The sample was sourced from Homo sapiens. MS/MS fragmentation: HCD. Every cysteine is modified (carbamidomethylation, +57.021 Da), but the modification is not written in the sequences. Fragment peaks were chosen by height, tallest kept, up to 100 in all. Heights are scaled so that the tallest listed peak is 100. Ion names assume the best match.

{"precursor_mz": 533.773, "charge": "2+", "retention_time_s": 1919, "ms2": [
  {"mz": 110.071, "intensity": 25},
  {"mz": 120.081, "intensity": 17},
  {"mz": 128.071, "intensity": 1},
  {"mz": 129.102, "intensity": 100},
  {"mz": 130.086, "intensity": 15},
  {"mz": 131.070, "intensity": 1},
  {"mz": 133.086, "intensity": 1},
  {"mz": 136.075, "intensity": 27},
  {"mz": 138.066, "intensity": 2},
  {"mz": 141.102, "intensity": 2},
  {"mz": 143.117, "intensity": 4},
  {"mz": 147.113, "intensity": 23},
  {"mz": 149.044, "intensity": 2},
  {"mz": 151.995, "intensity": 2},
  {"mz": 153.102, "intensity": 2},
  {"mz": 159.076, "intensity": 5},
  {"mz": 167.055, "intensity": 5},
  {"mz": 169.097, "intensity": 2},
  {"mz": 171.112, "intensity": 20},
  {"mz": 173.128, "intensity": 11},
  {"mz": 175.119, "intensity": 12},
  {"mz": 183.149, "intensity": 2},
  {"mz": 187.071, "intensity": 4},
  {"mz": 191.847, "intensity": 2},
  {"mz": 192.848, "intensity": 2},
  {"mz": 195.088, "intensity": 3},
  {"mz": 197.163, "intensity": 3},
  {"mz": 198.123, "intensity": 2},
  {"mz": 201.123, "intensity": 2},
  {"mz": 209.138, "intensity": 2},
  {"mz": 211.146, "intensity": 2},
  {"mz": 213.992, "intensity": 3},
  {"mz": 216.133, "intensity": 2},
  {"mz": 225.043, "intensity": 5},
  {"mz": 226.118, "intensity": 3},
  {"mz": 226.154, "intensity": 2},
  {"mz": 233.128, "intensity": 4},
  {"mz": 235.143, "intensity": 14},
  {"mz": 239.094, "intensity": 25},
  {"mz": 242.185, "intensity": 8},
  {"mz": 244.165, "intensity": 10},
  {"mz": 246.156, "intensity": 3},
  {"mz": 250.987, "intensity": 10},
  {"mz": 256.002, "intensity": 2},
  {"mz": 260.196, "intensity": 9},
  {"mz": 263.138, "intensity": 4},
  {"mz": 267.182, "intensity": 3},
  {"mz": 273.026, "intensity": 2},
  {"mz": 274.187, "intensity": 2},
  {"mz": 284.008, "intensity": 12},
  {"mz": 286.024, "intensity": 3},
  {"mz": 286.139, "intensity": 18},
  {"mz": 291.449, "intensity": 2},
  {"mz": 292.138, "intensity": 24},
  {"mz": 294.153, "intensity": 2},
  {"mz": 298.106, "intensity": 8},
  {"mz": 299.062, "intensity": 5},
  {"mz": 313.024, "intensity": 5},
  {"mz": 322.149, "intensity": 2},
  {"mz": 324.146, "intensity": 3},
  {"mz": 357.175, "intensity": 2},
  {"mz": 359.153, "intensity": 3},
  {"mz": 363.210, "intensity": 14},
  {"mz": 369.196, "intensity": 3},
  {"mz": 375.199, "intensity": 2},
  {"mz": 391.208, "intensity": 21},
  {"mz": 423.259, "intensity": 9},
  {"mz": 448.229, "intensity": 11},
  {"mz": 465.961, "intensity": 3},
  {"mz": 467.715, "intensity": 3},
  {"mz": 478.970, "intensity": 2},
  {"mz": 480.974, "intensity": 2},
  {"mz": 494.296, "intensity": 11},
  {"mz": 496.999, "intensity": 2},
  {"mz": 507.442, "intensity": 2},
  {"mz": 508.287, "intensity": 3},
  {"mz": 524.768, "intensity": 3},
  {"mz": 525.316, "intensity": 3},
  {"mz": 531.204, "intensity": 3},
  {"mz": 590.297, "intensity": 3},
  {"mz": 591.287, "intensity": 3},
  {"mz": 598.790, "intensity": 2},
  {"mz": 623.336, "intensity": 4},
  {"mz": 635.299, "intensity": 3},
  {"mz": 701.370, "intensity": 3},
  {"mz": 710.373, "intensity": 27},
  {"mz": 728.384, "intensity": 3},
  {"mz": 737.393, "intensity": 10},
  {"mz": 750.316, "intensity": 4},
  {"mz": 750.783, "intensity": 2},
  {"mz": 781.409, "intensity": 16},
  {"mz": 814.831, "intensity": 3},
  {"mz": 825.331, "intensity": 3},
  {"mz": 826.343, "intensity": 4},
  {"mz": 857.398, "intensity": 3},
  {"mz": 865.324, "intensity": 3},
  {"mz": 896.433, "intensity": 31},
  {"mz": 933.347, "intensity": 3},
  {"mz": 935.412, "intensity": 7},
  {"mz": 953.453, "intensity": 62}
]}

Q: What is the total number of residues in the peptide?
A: It has 10 residues.

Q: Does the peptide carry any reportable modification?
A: Modifications to report: none.

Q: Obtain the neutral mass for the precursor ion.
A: 1065.531 Da, i.e. (m/z − 1.00728) × 2.

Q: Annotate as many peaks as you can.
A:
y(1) +K	147.113
y(2) +L	260.196
y(3) +Y	423.259
y(4) +A	494.296
y(5) +E	623.336
y(6) +S	710.373
y(7) +A	781.409
y(7)^2+	391.208
y(8) +D	896.433
y(9) +G	953.453
b(2) +LG	171.112
b(3) +D	286.139
b(4) +A	357.175
y(1)-18	129.102
y(1)-17	130.086
y(2)-18	242.185
b(2)-18	153.102
a(2)	143.117
parent-18^2+	524.768
internal ASEA	359.153
imm. Y	136.075

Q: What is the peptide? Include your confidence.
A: LGDASEAYLK
Probability: 0.99